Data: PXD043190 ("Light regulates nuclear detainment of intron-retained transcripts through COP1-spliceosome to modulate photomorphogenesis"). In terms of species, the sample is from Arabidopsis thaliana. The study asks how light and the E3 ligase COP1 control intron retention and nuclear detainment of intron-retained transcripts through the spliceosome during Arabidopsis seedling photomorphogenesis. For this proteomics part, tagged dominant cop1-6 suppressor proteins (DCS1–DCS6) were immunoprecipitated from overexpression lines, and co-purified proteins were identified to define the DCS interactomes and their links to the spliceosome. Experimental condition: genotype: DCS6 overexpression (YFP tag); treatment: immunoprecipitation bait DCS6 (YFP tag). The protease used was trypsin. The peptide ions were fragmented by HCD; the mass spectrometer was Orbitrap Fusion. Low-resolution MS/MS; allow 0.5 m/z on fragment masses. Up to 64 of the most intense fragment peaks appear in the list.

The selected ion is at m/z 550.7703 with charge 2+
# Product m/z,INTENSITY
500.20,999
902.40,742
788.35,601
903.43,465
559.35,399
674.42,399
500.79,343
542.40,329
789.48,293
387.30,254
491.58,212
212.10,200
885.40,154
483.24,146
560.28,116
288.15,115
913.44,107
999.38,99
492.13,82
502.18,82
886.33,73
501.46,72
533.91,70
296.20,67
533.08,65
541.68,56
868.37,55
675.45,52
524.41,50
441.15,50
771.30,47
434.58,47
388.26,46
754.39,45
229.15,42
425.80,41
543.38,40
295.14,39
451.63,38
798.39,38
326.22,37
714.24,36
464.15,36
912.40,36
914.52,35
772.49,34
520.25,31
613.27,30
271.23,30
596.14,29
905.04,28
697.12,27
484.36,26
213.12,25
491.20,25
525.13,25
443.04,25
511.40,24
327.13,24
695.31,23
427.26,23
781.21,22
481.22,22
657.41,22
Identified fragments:
288.15 → y2
387.30 → y3
502.18 → y4
559.35 → y5
674.42 → y6
788.35 → y7
902.40 → y8
999.38 → y9
500.20 → y9 2+
427.26 → b4
714.24 → b7
771.30 → y7-NH3
885.40 → y8-NH3
295.14 → b3-H2O
296.20 → b3-NH3
525.13 → b5-NH3
697.12 → b7-NH3
388.26 → y3 isotope
560.28 → y5 isotope
675.45 → y6 isotope
789.48 → y7 isotope
886.33 → y8-NH3 isotope
903.43 → y8 isotope
Likeliest peptide: TPNNDGDVIR
ID confidence: firm
Molecular formula: C44H73N15O18 | Monoisotopic mass: 1099.5258 Da | Mass error: +0.2 ppm | Intensity explained: 66% | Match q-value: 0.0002 | Measured neutral mass: 1099.526 Da | Order taken from the database: I9-R10